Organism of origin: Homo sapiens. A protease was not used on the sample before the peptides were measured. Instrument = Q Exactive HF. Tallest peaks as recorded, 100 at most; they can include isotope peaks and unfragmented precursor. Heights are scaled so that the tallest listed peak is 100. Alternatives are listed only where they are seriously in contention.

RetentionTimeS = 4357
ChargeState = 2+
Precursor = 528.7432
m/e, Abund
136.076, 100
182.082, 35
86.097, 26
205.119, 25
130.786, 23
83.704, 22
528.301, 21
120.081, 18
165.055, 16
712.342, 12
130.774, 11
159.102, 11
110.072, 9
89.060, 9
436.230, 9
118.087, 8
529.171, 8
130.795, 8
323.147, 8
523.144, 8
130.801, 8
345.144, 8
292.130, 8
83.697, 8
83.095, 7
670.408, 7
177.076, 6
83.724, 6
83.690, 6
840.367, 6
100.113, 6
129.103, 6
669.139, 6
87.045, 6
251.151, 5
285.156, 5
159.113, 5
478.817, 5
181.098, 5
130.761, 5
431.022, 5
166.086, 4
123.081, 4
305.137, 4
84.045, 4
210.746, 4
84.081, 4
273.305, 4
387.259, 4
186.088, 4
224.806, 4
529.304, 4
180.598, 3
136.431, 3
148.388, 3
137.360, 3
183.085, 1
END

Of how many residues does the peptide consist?
It contains 8 residues.

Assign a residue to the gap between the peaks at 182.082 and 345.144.
Delta = 163.062; match: tyrosine (Y) (residue mass 163.063).

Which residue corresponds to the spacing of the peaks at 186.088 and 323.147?
Spacing 137.059 -> histidine (H), residue mass 137.059.

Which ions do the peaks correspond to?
[(182.08, "y(1)"), (345.14, "y(2)"), (186.09, "b(2)"), (323.15, "b(3)"), (436.23, "b(4)"), (712.34, "b(6)"), (305.14, "b(3)-H2O"), (251.15, "int HL"), (84.05, "immonium E-H2O"), (86.10, "immonium L/I"), (110.07, "immonium H"), (120.08, "immonium F"), (136.08, "immonium Y"), (183.09, "y(1) isotope")]

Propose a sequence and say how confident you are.
1. GQHLFEYY (confidence 99%)

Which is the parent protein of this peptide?
Galectin-9 (LGALS9, O00182), residues 323 to 330.

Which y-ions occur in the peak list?
y1 and y2.

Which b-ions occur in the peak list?
b2, b3, b4 and b6.

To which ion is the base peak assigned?
That's immonium Y at m/z 136.076, in other words the immonium ion of tyrosine.